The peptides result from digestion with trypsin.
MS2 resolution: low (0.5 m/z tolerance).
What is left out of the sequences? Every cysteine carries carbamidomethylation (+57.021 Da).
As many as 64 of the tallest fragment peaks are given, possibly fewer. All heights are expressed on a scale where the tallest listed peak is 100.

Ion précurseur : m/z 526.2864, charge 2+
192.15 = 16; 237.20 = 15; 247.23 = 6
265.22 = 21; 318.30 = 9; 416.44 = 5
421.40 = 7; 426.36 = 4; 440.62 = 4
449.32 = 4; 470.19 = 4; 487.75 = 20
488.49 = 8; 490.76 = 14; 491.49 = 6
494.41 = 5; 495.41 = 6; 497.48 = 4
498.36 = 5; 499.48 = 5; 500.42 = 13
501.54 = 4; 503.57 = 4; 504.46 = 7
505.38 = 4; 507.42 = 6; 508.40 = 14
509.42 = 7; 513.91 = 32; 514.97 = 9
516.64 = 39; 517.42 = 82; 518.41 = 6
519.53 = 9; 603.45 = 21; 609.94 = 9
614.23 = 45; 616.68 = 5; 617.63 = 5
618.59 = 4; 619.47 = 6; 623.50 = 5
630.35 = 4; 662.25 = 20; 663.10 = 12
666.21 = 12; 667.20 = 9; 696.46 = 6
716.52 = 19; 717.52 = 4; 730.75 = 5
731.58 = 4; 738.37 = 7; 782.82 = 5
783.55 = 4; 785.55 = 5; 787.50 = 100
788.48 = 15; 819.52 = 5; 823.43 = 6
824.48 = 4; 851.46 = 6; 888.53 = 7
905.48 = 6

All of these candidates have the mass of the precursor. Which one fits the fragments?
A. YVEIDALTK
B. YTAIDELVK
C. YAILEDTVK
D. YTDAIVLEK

The answer is B. Series b and y, matched ions: 3 for A, 8 for B, 2 for C and 6 for D.

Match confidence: 99%
Assignments:
603.45	y(5)
716.52	y(6)
787.50	y(7)
265.22	b(2)
449.32	b(4)
905.48	b(8)
247.23	b(2)-18
318.30	b(3)-18
237.20	a(2)
517.42	precursor-18^2+
717.52	y(6) iso1